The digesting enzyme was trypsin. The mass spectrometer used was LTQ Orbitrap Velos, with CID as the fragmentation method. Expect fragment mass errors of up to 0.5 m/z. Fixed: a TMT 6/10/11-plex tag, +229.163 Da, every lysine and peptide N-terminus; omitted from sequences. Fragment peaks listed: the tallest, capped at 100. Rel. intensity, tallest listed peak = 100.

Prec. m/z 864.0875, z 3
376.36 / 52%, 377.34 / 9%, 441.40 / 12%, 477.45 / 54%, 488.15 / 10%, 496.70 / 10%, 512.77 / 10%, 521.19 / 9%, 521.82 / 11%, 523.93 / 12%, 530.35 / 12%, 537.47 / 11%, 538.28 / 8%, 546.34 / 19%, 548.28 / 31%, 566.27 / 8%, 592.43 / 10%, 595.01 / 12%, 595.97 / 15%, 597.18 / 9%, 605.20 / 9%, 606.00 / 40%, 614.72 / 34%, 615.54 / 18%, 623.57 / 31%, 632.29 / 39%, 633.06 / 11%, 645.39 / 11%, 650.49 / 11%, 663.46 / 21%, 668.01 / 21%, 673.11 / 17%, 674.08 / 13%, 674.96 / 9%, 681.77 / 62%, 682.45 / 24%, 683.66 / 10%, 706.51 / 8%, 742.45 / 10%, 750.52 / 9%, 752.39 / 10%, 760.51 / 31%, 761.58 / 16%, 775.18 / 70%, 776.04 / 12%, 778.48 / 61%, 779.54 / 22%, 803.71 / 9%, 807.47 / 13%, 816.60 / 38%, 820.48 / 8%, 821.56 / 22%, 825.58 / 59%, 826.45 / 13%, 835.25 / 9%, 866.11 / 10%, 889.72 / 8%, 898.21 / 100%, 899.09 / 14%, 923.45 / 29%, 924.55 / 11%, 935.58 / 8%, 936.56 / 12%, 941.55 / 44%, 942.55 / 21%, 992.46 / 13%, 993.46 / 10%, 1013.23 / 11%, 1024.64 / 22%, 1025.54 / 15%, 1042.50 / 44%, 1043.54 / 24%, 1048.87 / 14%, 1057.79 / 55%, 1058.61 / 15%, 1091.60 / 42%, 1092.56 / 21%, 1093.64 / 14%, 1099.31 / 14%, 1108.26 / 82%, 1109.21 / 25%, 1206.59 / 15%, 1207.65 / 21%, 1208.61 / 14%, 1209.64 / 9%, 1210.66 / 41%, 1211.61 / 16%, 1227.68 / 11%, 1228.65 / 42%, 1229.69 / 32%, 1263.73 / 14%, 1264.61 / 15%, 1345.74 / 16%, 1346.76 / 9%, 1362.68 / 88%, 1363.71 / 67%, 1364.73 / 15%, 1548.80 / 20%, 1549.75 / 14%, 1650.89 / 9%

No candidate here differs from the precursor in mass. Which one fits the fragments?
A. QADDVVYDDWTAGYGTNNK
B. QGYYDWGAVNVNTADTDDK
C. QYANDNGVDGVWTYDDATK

QYANDNGVDGVWTYDDATK, candidate C.

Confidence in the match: 99%
Interpreted peaks: 376.36 is y1, 377.34 is y1 M+1, 477.45 is y2, 521.82 is y7++, 548.28 is y3, 592.43 is b3, 595.01 is b9-H2O++, 623.57 is b10-H2O++, 632.29 is b10++, 645.39 is y4-H2O, 663.46 is y4, 673.11 is b11-H2O++, 681.77 is b11++, 706.51 is b4, 750.52 is y11++, 760.51 is y5-H2O, 761.58 is y5-H2O M+1, 775.18 is b12++, 778.48 is y5, 779.54 is y5 M+1, 816.60 is b13-H2O++, 821.56 is b5, 825.58 is b13++, 898.21 is b14-H2O++, 935.58 is b6, 941.55 is y6, 942.55 is y6 M+1, 992.46 is b7, 1013.23 is b16-H2O++, 1042.50 is y7, 1043.54 is y7 M+1, 1057.79 is b17++, 1091.60 is b8, 1092.56 is b8 M+1, 1108.26 is b18++, 1206.59 is b9, 1210.66 is y8-H2O, 1228.65 is y8, 1229.69 is y8 M+1, 1263.73 is b10, 1362.68 is b11, 1363.71 is b11 M+1, 1548.80 is b12, 1549.75 is b12 M+1